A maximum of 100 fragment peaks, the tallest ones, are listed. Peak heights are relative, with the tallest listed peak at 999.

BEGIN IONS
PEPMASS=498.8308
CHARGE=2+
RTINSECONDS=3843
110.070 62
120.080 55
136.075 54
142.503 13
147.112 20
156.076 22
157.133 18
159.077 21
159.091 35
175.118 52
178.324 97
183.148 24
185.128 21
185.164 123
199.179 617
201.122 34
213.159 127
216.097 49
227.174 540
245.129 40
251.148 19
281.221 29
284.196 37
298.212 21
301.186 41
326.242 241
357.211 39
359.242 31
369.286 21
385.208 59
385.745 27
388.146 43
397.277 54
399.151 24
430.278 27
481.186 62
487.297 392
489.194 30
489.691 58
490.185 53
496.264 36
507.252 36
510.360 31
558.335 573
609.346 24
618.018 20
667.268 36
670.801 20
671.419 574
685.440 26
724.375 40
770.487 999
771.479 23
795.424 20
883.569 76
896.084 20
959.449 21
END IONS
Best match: IIVLAGAALR - 0.99
Modified residues: none; Formula: C46H85N13O11; Monoisotopic mass: 995.6492 Da; Intensity explained: 77%; Cleavages seen: 8 of 9
Peaks accounted for: int LA-28 (157.13), y1 (175.12), int LA (185.13), int IV-28 (185.16), a2 (199.18), int IV (213.16), b2 (227.17), int VLA (284.20), b3 (326.24), y3 (359.24), y8(2+) (385.75), int IVLA (397.28), y4 (430.28), y5 (487.30), b5 (510.36), y6 (558.34), y7 (671.42), y8 (770.49), y9 (883.57)

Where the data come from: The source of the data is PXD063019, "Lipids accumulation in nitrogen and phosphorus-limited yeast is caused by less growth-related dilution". The study's record names Yarrowia lipolytica and Rhodotorula toruloides. Experimental condition: strain: IFO0880; material: cells; method: label-free data-dependent acquisition, Orbitrap Fusion Lumos. Protein cleavage by trypsin. Fragmentation technique: HCD.